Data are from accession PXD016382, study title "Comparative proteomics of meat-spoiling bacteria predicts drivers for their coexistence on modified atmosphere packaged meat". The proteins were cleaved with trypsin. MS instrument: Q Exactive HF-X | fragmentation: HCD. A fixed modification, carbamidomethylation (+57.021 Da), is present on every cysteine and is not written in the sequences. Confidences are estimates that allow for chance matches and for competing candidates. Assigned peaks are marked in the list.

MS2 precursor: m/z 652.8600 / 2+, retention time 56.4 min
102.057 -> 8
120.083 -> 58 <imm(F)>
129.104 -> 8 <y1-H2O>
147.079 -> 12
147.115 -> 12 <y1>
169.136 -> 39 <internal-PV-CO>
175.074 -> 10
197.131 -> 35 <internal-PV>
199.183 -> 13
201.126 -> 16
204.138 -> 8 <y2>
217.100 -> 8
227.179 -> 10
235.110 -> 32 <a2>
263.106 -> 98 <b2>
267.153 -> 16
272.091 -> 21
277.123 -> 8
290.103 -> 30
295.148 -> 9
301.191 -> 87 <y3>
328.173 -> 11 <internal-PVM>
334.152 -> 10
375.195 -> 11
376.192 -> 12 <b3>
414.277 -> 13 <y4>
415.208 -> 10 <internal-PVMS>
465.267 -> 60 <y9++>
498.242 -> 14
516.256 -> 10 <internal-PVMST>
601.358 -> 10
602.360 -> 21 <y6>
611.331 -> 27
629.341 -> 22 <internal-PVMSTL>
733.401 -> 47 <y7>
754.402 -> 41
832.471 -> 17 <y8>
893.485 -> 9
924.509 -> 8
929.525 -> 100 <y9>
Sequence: FDIPVMSTLPGK
ID confidence: secure, 99%
Competing matches: n/a
Mods: none; Calculated mass: 1303.6846 Da; Precursor mass error: +16.0 ppm; Explained intensity: 71%; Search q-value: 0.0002